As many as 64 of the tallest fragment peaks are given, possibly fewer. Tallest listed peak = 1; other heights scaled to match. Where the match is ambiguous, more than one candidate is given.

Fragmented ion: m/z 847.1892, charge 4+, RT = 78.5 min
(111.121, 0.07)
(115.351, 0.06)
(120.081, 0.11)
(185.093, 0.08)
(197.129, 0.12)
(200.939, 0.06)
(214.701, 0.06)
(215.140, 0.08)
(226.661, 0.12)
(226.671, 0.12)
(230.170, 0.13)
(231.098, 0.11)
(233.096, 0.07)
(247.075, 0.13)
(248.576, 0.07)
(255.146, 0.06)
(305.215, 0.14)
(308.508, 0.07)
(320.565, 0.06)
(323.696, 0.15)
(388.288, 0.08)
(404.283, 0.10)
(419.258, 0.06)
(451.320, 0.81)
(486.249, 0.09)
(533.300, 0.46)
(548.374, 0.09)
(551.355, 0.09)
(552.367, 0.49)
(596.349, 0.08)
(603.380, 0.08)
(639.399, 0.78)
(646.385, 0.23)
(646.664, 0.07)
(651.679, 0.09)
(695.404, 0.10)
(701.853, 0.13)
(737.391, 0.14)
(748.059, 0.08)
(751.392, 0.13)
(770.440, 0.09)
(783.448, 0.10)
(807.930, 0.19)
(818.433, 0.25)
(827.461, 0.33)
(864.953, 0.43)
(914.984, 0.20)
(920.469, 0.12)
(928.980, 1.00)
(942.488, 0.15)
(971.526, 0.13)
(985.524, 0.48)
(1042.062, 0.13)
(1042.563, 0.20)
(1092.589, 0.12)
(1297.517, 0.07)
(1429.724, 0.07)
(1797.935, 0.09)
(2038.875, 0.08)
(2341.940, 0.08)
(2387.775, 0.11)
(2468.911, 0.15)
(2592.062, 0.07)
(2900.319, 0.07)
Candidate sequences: {"[+304.2071]-GGNIGDGGGAADRVINQILTEMDGMSTK[+304.2071]": 0.99}
Mods: a TMTpro tag on the N-terminus and a TMTpro tag on K28
Formula: C128[13C]14H239N37[15N]4O49S2
Monoisotopic mass: 3384.7263 Da
Matched intensity: 67%
Bond coverage: 18 of 27
Protein: Transitional endoplasmic reticulum ATPase (VCP, P55072)
Protein positions: 587-614
Taxon: Homo sapiens
Precursor neutral mass: 3384.728 Da
Order taken from the database: G1-G2, G5-D6, G7-R13, E21-M22
Ion assignments:
451.320 y(1) +K[+304.2071]
552.367 y(2) +T
639.399 y(3) +S
770.440 y(4) +M
827.461 y(5) +G
942.488 y(6) +D
419.258 b(2) +[+304.2071]-GG
533.300 b(3) +N
646.385 b(4) +I
818.433 b(6) +GD
701.853 b(13)++
751.392 b(14)++ +V
807.930 b(15)++ +I
864.953 b(16)++ +N
928.980 b(17)++ +Q
985.524 b(18)++ +I
1042.062 b(19)++ +L
1092.589 b(20)++ +T
920.469 b(17)-NH3++
197.129 int. LT-H2O
215.140 int. LT
231.098 int. TE
247.075 int. MD
305.215 intact tag
1042.563 b(19)++ 13C

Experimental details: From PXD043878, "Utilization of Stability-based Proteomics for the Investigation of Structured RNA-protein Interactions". The sample comes from Homo sapiens. Sample details: strain: LNCaP; material: nuclear lysate. Digested with trypsin. The instrument was Orbitrap Exploris 480, and the fragmentation method was HCD.